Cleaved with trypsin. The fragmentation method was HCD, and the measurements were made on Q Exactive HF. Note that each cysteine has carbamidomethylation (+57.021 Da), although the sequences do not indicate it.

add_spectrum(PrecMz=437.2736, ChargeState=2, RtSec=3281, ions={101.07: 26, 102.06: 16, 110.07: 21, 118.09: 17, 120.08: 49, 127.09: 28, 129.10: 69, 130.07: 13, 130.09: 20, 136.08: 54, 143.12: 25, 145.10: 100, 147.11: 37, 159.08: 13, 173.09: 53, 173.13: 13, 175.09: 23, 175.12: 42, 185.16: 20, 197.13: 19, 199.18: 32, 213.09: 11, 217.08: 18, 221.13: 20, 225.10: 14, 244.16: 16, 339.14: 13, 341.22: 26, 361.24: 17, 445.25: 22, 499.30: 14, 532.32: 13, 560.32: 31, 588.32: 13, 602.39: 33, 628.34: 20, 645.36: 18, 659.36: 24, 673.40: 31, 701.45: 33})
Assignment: TAVLQTLK - fairly confident, 95%
Molecular formula: C39H72N10O12
Share of listed intensity explained: 40%
Bonds covered: 4 of 7
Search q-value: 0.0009
Residues whose order the peaks leave open: T1-A2, L4-Q5, T6-L7
Annotated peaks:
147.11: y_1 +K
361.24: y_3 +TL
602.39: y_5 +LQ
701.45: y_6 +V
173.09: b_2 +TA
129.10: y_1-H2O
130.09: y_1-NH3
145.10: a_2
244.16: a_3
341.22: internal VLQ
101.07: Q immonium